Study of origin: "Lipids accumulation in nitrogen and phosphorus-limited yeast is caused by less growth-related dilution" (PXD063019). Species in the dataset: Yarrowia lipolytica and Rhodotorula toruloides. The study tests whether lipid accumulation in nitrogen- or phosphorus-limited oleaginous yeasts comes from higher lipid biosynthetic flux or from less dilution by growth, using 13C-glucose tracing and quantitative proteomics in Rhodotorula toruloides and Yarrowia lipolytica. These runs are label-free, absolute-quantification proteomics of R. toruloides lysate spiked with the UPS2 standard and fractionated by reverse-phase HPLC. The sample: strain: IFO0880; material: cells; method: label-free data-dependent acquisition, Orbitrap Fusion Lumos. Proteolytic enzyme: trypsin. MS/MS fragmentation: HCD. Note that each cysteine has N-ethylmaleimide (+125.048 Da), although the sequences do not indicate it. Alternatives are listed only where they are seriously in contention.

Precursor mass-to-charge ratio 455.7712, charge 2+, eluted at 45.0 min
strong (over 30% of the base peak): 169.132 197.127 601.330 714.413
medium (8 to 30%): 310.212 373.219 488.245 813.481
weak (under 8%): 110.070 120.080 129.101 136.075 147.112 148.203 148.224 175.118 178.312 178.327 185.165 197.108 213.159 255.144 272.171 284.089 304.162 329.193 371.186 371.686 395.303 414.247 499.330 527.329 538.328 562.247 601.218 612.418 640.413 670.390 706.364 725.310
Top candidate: PVLLDTPR
Reliability: 99%
Chemical formula: C41H71N11O12; Mass error: -0.6 ppm; Observed mass: 909.528 Da; Stretches of unproven order: none
Ions assigned:
169.132 a2
175.118 y1
185.165 int VL-CO
197.127 b2
213.159 int VL
255.144 y2-NH3
272.171 y2
310.212 b3
373.219 y3
488.245 y4
538.328 b5
601.330 y5
714.413 y6
813.481 y7